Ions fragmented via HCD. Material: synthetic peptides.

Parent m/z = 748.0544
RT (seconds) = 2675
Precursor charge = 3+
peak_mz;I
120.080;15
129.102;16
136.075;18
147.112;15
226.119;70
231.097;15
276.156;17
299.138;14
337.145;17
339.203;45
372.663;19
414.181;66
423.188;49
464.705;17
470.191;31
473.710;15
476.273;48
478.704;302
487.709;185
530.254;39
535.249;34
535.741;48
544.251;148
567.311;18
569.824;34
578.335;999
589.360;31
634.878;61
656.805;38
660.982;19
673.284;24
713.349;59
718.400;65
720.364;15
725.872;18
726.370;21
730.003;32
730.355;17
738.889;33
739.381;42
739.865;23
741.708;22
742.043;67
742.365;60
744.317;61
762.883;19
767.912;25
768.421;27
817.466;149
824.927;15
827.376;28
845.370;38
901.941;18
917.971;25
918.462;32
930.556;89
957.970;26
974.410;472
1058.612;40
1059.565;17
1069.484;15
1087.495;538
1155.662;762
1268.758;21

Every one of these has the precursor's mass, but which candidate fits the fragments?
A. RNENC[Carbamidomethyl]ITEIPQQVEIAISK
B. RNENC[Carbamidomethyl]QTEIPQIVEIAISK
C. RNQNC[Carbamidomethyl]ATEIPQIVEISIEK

C. Matched b and y ion counts: 2 for A, 2 for B and 25 for C.

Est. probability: 0.99
Interpreted peaks: 147.112 y1, 276.156 y2, 476.273 y4, 589.360 y5, 718.400 y6, 817.466 y7, 930.556 y8, 1058.612 y9, 1155.662 y10, 578.335 y10^2, 1268.758 y11, 634.878 y11^2, 673.284 b5, 337.145 b5^2, 744.317 b6, 372.663 b6^2, 845.370 b7, 423.188 b7^2, 974.410 b8, 487.709 b8^2, 1087.495 b9, 544.251 b9^2, 656.805 b11^2, 713.349 b12^2, 762.883 b13^2, 129.102 y1-18, 569.824 y10-17^2, 414.181 b7-18^2, 478.704 b8-18^2, 1069.484 b9-18, 535.249 b9-18^2, 535.741 b9-17^2, 918.462 b16-18^2, 226.119 int. PQ, 231.097 int. TE, 339.203 int. IPQ, 567.311 int. PQIVE